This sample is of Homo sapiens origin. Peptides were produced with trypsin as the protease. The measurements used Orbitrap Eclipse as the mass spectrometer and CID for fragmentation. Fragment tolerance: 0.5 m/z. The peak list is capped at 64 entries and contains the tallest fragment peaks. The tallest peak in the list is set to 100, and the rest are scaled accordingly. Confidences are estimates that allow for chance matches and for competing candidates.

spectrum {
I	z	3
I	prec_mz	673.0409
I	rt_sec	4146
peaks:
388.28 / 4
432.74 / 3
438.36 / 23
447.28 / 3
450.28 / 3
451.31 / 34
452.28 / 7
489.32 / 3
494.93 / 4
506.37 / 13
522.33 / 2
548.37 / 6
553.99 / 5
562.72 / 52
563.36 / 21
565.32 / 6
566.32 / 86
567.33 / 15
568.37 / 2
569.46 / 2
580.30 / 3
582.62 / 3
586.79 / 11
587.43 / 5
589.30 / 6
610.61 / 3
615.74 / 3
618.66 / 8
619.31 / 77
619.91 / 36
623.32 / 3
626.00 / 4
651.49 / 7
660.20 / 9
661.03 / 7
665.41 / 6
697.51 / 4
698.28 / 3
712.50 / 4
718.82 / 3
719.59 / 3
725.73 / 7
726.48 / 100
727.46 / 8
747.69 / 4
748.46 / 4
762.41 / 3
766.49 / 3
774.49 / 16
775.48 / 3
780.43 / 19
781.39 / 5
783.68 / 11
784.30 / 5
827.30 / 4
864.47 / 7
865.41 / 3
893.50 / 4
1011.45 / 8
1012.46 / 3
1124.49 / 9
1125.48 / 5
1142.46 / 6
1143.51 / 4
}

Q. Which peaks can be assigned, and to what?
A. 451.31 [y1 +K[TMTpro]]; 566.32 [y2 +D]; 665.41 [y3 +V]; 780.43 [y4 +D]; 893.50 [y5 +I]; 864.47 [b5]; 1011.45 [b6 +F]; 506.37 [b6 2+]; 1124.49 [b7 +L]; 562.72 [b7 2+]; 619.31 [b8 2+ +I]; 726.48 [b10 2+ +DV]; 783.68 [b11 2+ +D]; 548.37 [y2-H2O]; 762.41 [y4-H2O]; 452.28 [y1 isotope]; 567.33 [y2 isotope]; 781.39 [y4 isotope]; 865.41 [b5 isotope]; 1012.46 [b6 isotope]; 1125.48 [b7 isotope]

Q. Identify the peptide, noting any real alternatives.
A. [TMTpro]-TNTNEFLIDVDK[TMTpro]
Confidence: 99%
Not ruled out: none close

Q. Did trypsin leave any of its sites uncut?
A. There are none.

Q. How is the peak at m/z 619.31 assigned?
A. What appears at m/z 619.31 is b8 2+, namely the first 8 residues (TNTNEFLI), charge 2+.

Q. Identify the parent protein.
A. Tissue factor (F3, P13726), residues 202 to 213.

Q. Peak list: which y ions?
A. y1, y2, y3, y4 and y5.